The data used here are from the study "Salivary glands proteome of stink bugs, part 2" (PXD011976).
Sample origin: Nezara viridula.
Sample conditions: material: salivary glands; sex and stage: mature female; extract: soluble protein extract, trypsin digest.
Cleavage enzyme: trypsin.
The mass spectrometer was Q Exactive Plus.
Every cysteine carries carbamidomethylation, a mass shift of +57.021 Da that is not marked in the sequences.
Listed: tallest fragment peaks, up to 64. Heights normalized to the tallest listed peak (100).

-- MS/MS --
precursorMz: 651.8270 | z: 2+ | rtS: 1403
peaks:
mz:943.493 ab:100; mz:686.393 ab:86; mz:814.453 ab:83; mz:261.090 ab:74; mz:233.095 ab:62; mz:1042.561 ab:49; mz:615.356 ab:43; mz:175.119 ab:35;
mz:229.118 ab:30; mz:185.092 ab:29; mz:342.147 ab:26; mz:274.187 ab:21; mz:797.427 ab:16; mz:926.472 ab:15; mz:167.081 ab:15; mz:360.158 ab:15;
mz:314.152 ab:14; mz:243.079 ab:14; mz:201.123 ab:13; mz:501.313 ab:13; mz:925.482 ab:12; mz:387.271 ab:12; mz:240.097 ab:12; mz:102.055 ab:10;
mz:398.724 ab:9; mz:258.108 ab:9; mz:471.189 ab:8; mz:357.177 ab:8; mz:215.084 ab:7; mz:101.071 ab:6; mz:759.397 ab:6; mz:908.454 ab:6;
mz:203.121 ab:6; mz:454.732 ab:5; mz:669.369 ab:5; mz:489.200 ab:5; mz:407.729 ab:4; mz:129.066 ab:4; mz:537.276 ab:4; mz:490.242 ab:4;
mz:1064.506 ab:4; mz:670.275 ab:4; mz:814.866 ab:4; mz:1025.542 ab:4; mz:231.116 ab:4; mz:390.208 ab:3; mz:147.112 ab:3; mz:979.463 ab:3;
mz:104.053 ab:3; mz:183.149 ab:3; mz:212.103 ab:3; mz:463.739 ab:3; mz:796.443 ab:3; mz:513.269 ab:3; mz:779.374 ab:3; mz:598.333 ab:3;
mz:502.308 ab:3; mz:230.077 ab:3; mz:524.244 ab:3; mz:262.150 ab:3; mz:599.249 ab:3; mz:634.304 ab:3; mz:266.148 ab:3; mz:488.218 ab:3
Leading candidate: EMVEQANNLVR
Probability: 0.99
Other candidates: none
Formula: C53H91N17O19S; Theoretical neutral mass: 1301.6398 Da; Mass error: -0.3 ppm; Cleavages seen: 9 of 10; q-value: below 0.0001; Protein match: Neuropeptide (NEZAVI_LOCUS15768, A0A9P0MZJ6); Location: 245-255; Order not shown by the fragments: E1-M2
Explained peaks: 175.119: y1; 274.187: y2; 387.271: y3; 501.313: y4; 615.356: y5; 686.393: y6; 814.453: y7; 407.729: y7²⁺; 943.493: y8; 1042.561: y9; 261.090: b2; 360.158: b3; 489.200: b4; 598.333: y5-NH3; 669.369: y6-NH3; 797.427: y7-NH3; 925.482: y8-H2O; 926.472: y8-NH3; 463.739: y8-NH3²⁺; 1025.542: y9-NH3; 513.269: y9-NH3²⁺; 243.079: b2-H2O; 342.147: b3-H2O; 471.189: b4-H2O; 599.249: b5-H2O; 102.055: a1; 233.095: a2; 201.123: int VE-CO; 203.121: int MV-CO; 229.118: int VE; 231.116: int MV; 240.097: int EQ-H2O; 258.108: int EQ; 357.177: int VEQ; 488.218: int MVEQ; 101.071: imm. Q; 104.053: imm. M